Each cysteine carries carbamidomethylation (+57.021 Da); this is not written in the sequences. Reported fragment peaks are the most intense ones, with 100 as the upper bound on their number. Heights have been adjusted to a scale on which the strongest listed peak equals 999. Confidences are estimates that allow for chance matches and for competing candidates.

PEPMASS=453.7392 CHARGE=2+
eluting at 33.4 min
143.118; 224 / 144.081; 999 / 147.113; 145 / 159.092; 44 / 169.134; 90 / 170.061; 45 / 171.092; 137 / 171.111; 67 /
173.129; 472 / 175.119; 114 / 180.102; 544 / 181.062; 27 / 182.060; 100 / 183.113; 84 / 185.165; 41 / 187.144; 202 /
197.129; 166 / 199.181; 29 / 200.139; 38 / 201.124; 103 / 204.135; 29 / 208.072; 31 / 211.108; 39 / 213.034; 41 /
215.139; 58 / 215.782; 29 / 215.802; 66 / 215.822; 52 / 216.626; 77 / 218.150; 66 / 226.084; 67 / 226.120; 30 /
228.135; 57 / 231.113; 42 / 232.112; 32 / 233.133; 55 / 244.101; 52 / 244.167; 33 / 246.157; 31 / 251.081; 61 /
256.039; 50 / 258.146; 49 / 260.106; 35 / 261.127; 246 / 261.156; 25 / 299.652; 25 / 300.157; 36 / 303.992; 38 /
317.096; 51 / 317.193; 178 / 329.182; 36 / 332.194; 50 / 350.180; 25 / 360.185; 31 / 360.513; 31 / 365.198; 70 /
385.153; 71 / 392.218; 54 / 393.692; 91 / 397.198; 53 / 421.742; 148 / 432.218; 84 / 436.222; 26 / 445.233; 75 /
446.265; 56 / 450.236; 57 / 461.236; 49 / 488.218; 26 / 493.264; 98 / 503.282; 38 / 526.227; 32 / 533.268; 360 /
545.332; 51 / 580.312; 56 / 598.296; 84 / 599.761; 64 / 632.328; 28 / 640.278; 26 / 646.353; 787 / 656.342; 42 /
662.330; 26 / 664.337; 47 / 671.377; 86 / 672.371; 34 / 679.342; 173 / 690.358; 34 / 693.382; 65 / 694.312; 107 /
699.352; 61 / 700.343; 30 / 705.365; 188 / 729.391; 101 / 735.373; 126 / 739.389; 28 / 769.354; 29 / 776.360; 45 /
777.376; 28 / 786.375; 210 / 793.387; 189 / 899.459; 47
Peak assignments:
175.119 y1 +R
246.157 y2 +A
317.193 y3 +A
432.218 y4 +D
533.268 y5 +T
646.353 y6 +I
793.387 y7 +M[Oxidation]
397.198 y7++
261.127 b2 +LM[Oxidation]
729.391 y7-CH4SO
776.360 y7-NH3
365.198 y7-CH4SO++
197.129 b2-CH4SO
233.133 a2
421.742 prec-CH4SO++
ID: LM[Oxidation]ITDAAR (99%)
Mods: oxidation on M2; Chemical formula: C37H67N11O13S; Calculated monoisotopic mass: 905.4641 Da; Precursor error: -0.2 ppm; Explained intensity: 27%; Bond coverage: 7 of 7; Protein match: Microtubule associated protein 1B (MAP1B, A0A3Q1MTY6); Position in protein: 126-133; Residues whose order the peaks leave open: none

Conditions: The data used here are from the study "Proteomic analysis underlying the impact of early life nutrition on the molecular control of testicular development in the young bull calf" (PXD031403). Sample origin: Bos taurus. Sample details: material: testes parenchyma. The protease used was trypsin. The spectra come from Q Exactive, and fragmentation was by HCD.